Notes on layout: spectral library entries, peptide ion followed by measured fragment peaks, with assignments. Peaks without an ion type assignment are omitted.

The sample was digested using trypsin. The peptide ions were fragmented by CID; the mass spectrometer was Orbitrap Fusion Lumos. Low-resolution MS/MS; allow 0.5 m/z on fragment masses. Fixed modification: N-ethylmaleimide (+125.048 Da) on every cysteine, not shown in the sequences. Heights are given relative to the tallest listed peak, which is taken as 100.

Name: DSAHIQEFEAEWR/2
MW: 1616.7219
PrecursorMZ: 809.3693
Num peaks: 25
361.21 38 y2
383.03 14 a4
411.01 28 b4
490.06 17 y3
496.10 22 a5
524.06 43 b5
561.08 22 y4
652.01 23 b6
672.54 71 y10++
708.09 17 y11++
742.87 14 y12-H2O++
751.64 40 y12++
764.22 14 b7-NH3
781.09 32 b7
782.14 12 b7 iso1
800.29 39 parent-H2O++
837.17 26 y6
966.28 50 y7
1057.22 14 b9
1076.31 16 y8-H2O
1077.30 20 y8-NH3
1094.43 100 y8
1207.38 59 y9
1257.43 29 b11
1443.49 8 b12
Confidence in the match: 0.99

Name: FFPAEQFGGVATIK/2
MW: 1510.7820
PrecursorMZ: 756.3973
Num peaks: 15
361.18 2 y3
432.26 4 y4
588.12 3 y6
592.06 4 b5
609.16 100 y12++
645.31 7 y7
720.16 4 b6
720.99 2 b6 iso1
792.24 4 y8
920.38 5 y9
1049.42 4 y10
1080.36 4 b10
1151.40 5 b11
1217.55 10 y12
1365.62 2 b13
Confidence in the match: 0.99

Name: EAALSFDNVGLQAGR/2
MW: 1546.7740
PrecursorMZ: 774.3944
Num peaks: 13
431.10 27 y4
472.10 14 b5
582.24 9 y11++
601.14 100 y6
638.73 20 y12++
700.24 25 y7
709.84 17 y14++
765.61 16 parent-H2O++
814.46 10 y8
929.44 74 y9
1076.43 42 y10
1145.49 13 y11-H2O
1163.58 71 y11
Confidence in the match: 0.99

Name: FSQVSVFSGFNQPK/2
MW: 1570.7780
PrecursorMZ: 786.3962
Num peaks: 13
363.07 17 b3
485.99 15 y4
531.09 21 b5-H2O
633.06 15 y5
648.20 22 b6
690.04 28 y6
864.27 13 b8-H2O
882.49 14 b8
924.36 100 y8
1110.49 54 y10
1209.36 17 y11
1328.55 36 b12
1425.69 23 b13
Confidence in the match: 0.99

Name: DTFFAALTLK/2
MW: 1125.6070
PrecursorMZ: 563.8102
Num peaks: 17
217.12 18 b2
361.19 42 y3
364.06 19 b3
455.60 50 y8++
474.16 26 y4
483.01 11 a4
506.20 8 y9++
511.06 36 b4
545.37 66 y5
554.75 88 parent-H2O++
582.04 21 b5
616.15 72 y6
652.94 20 b6
763.30 100 y7
766.20 35 b7
867.19 10 b8
910.33 83 y8
Confidence in the match: 0.99